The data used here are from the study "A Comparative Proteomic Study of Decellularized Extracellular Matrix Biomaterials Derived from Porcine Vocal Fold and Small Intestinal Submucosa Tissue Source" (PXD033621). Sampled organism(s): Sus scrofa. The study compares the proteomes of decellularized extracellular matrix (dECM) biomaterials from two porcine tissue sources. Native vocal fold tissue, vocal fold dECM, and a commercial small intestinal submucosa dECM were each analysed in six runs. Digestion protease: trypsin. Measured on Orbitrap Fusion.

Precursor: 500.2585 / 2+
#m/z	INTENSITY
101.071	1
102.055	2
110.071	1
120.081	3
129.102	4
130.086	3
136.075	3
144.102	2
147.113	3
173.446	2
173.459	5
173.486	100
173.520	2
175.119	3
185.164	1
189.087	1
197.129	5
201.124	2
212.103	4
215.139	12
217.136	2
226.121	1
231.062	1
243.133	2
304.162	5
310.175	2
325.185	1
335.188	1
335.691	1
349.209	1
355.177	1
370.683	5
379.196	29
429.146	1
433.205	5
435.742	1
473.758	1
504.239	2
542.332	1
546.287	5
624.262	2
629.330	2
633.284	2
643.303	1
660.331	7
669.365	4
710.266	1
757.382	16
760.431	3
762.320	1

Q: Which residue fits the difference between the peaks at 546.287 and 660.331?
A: Between the peaks lies a gap of 114.044, matching asparagine (N), for which the residue mass is 114.043.

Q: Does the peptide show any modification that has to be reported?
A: No, there is none to report.

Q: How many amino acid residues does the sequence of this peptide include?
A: Length: 8 residues.

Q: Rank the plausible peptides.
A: ELPNIEER [0.99]

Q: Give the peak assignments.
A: 102.06 is a1, 175.12 is y1, 215.14 is a2, 243.13 is b2, 304.16 is y2, 325.19 is int LPN, 370.68 is y6-NH3++, 379.20 is y6++, 433.21 is y3, 435.74 is y7++, 546.29 is y4, 643.30 is y5-NH3, 660.33 is y5, 757.38 is y6

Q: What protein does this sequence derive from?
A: Collagen alpha-3(VI) chain (COL6A3, A0A8D0XST9), residues 1600 to 1607; it is shared, with other genes numbering 96.

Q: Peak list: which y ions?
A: y1, y2, y3, y4, y5, y6 and y7.